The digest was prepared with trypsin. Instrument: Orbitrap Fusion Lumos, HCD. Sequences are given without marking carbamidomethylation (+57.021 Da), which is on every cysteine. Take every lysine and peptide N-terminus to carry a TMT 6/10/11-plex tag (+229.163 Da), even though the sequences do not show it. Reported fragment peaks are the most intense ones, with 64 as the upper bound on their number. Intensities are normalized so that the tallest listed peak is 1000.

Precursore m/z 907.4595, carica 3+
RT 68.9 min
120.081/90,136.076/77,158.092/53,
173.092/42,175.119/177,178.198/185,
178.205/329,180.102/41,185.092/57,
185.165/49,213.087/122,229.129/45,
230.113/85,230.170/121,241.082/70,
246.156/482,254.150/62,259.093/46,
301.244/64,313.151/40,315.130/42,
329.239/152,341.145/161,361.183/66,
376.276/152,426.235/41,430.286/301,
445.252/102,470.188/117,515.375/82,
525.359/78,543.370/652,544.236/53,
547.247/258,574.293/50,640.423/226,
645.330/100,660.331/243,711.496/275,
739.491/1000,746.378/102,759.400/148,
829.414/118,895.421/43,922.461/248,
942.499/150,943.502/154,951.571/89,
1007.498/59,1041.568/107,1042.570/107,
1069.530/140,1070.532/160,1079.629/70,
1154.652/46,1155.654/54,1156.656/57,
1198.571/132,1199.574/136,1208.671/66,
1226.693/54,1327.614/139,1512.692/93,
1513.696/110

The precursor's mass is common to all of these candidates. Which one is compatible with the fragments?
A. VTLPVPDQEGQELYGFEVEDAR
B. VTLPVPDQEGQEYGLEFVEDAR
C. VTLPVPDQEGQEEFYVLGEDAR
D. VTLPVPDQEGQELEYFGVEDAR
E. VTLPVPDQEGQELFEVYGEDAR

Pick C, VTLPVPDQEGQEEFYVLGEDAR. The counts of b and y ions that match are 14 for A, 14 for B, 19 for C, 14 for D and 15 for E.

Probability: 0.99
Matched peaks: b5 = 739.491 | b3 = 543.370 | y2 = 246.156 | b2 = 430.286 | a5 = 711.496 | y5 = 547.247 | y8 = 922.461 | y6 = 660.331 | b4 = 640.423 | y1 = 175.119 | internal PDQ = 341.145 | y9 iso1 = 1070.532 | b1 = 329.239 | y7 = 759.400 | y9 = 1069.530 | y11 = 1327.614 | y10 iso1 = 1199.574 | y10 = 1198.571 | internal PD = 213.087 | whole tag = 230.170 | internal PDQE = 470.188 | y13 iso1 = 1513.696 | y13 = 1512.692 | imm. F = 120.081 | b7 = 951.571 | a3 = 515.375 | b3-H2O = 525.359 | imm. Y = 136.076 | internal EE-H2O = 241.082 | b8 = 1079.629 | b9 = 1208.671 | y3 = 361.183 | a1 = 301.244 | internal PD-CO = 185.092 | y1-NH3 = 158.092 | internal EE = 259.093 | y2-NH3 = 229.129 | internal QEG = 315.130